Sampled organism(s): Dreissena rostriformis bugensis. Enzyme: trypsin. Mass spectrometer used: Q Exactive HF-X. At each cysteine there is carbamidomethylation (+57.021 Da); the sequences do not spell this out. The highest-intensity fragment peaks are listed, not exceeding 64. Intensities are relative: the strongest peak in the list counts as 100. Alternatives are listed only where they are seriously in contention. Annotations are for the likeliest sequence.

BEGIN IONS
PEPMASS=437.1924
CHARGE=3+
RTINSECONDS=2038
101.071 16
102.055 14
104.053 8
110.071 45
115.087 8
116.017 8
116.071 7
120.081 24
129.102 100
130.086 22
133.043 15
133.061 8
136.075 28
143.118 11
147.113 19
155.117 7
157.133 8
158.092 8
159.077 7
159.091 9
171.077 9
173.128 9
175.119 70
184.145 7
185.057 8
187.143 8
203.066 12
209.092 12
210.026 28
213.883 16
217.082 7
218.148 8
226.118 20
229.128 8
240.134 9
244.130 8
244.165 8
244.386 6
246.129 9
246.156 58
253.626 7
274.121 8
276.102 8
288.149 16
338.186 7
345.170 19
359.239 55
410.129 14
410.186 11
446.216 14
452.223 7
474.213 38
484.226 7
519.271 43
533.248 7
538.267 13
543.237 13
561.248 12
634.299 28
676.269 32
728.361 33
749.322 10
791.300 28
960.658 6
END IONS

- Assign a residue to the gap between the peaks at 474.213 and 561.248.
  The difference is 87.035, which corresponds to serine (S), residue mass 87.032.

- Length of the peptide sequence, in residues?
  Residues: 11.

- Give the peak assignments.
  {"y1": 175.119, "y2": 246.156, "y3": 359.239, "y4": 519.271, "y5": 634.299, "y6": 749.322, "b2": 288.149, "b3": 345.170, "b4": 474.213, "b5": 561.248, "b6": 676.269, "b7": 791.300, "y1-NH3": 158.092, "y2-NH3": 229.128, "b5-H2O": 543.237, "a4": 446.216, "a5": 533.248, "imm E": 102.055, "imm M": 104.053, "imm C(cam)": 133.043}

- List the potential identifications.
  RMGESDDCLAR
Chance of being right: 99%